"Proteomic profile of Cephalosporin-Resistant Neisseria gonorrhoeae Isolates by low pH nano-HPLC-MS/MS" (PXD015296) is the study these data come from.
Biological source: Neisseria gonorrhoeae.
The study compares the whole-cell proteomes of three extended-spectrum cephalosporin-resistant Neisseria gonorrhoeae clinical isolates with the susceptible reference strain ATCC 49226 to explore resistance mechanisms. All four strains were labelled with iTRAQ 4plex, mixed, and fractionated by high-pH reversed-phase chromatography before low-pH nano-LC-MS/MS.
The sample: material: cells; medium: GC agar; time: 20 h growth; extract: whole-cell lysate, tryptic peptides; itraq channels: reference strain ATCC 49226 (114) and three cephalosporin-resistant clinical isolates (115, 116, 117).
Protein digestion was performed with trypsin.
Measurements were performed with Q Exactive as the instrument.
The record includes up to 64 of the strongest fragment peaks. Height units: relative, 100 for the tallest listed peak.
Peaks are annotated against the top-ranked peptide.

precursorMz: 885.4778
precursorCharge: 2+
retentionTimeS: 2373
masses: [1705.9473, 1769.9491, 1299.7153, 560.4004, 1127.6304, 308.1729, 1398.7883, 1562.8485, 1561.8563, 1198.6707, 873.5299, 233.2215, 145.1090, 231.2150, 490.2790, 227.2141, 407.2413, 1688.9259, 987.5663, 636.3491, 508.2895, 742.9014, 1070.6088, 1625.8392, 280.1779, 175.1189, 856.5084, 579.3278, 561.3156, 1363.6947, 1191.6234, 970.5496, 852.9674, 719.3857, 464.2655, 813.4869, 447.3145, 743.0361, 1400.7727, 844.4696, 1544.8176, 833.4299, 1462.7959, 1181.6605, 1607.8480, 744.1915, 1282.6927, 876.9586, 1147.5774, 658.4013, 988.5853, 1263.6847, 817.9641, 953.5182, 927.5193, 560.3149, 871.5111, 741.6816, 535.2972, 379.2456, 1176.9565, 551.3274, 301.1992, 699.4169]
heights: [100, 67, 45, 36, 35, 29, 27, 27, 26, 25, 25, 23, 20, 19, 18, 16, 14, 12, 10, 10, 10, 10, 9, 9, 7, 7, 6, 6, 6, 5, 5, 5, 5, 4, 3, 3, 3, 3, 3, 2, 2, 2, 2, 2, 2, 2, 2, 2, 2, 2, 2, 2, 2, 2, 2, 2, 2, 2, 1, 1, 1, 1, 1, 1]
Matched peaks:
145.1090: whole tag
175.1189: y1
280.1779: a1
308.1729: b1
379.2456: a2
407.2413: b2
447.3145: y2
490.2790: b3-H2O
508.2895: b3
551.3274: a4
560.4004: y3
561.3156: b4-H2O
579.3278: b4
636.3491: b5
658.4013: y4-NH3
699.4169: internal-PTDLK[iTRAQ4plex]
719.3857: b6-CH4SO
833.4299: b7-CH4SO
856.5084: y6-NH3
873.5299: y6
876.9586: prec-NH3++
970.5496: y7-NH3
987.5663: y7
1070.6088: y8-CH4SO
1127.6304: y9-CH4SO
1191.6234: y9
1198.6707: y10-CH4SO
1299.7153: y11-CH4SO
1363.6947: y11
1398.7883: y12-CH4SO
1462.7959: y12
1769.9491: prec
Leading candidate: [iTRAQ4plex]-YVTAGM[Oxidation]NPTDLK[iTRAQ4plex]R (prob. 99%)
Modified residues: an iTRAQ 4-plex tag on the N-terminus, oxidation on M6 and an iTRAQ 4-plex tag on K12 | Molecular formula: C71[13C]6H128N20[15N]2O23S | Calculated mass: 1768.9385 Da | Error: +1.4 ppm | Intensity explained: 61% | Backbone bonds with an ion: 10 of 12 | Protein's organism: Neisseria gonorrhoeae | Stretches of unproven order: P8-D10